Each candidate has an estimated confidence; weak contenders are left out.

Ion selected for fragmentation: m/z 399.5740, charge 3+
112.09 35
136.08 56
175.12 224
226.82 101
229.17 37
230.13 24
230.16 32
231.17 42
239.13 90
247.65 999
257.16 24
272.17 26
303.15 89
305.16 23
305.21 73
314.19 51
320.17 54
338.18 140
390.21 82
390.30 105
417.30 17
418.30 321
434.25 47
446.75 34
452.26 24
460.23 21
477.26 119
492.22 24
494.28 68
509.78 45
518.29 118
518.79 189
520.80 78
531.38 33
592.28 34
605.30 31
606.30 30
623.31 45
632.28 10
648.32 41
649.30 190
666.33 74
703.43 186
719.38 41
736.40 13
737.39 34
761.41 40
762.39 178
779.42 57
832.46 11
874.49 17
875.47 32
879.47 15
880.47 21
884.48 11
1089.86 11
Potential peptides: {"[TMTpro]-IIGDYRR": "99%"}
Calculated mass: 1195.6998 Da
Mass error: +0.3 ppm
Intensity explained: 69%
Backbone bonds with an ion: 5 of 6
Precursor neutral mass: 1195.700 Da
Marked peaks: 175.12 [y1], 494.28 [y3], 247.65 [y3²⁺], 305.16 [y4²⁺], 666.33 [y5], 779.42 [y6], 390.21 [y6²⁺], 418.30 [b1], 531.38 [b2], 703.43 [b4], 314.19 [y2-NH3], 477.26 [y3-NH3], 239.13 [y3-NH3²⁺], 592.28 [y4-NH3], 648.32 [y5-H2O], 649.30 [y5-NH3], 761.41 [y6-H2O], 762.39 [y6-NH3], 390.30 [a1], 320.17 [int YR], 492.22 [int GDYR], 112.09 [immonium R-NH3], 136.08 [immonium Y], 305.21 [cleaved tag]

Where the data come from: Proteolytic enzyme: trypsin. Data were collected on Orbitrap Fusion Lumos.